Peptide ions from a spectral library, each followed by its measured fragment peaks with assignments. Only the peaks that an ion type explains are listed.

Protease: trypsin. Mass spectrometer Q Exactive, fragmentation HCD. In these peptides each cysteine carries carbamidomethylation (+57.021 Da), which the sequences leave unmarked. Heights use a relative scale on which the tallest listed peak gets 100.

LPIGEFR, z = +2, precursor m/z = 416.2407
120.08	30	immonium F
158.09	6	y1-NH3
175.12	23	y1
183.15	83	a2
211.14	21	b2
305.16	6	y2-NH3
322.19	40	y2
359.70	29	y6^2
508.25	100	y4
621.33	68	y5
718.39	31	y6
Certainty: 0.99